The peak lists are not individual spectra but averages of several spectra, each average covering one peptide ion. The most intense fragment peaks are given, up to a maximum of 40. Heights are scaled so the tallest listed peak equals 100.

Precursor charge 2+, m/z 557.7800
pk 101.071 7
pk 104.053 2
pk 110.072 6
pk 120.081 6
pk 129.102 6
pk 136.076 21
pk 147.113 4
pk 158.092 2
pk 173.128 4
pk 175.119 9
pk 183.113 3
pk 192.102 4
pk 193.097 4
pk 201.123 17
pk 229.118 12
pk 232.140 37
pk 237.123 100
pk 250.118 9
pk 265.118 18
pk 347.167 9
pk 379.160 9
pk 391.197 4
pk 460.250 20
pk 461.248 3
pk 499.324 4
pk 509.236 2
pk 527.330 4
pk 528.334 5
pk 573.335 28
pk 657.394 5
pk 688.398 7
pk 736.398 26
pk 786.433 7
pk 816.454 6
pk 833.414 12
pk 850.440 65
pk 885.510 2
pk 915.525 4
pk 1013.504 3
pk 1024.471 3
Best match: TYNYLLDGR
Assignment confidence: 0.99
Could also be: n/a
Molecular formula: C50H75N13O16 | Matched intensity: 79% | Order not shown by the fragments: none
Fragment ions:
ion	m/z
y1	175.119
y2	232.140
y3	347.167
y4	460.250
y5	573.335
y6	736.398
y7	850.440
y8	1013.504
b2	265.118
b3	379.160
y1-NH3	158.092
y7-NH3	833.414
a2	237.123
int(LD-CO)	201.123
int(LD)	229.118
int(NYL)	391.197
Y immonium	136.076
y4 isotope	461.248

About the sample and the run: The sample was sourced from Escherichia coli. Fragmentation type: HCD.